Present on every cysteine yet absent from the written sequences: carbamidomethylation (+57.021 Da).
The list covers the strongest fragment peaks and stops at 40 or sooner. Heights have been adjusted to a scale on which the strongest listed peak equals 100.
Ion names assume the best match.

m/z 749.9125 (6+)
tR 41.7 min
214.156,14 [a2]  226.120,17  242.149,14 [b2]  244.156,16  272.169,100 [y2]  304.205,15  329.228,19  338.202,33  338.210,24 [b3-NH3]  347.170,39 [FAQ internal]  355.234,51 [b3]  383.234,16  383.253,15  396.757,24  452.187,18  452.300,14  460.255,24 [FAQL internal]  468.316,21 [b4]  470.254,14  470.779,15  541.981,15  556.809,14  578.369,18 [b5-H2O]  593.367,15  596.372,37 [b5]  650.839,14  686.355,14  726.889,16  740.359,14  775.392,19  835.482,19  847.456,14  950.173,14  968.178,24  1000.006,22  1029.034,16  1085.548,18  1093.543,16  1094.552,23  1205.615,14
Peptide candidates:
#1 QILLQPVFAQLIQTASGKNIYYPDFVKLFYPLNQRDPR [60%]
Measured neutral mass: 4493.431 Da

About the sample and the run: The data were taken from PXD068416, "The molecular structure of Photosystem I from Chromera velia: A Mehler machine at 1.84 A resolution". The sample was prepared from Chromera velia. Gel spots excised, reduced (TCEP), alkylated (iodoacetamide), trypsin in-gel digestion; part of PsaS1 deglycosylated with PNGase F. EvoSep One, PepSep C18 15 cm, 44 min gradient, timsTOF SCP, DDA-PASEF. Experimental condition: extract: in-gel tryptic digest. The protease used was trypsin. The peptides were measured on timsTOF SCP.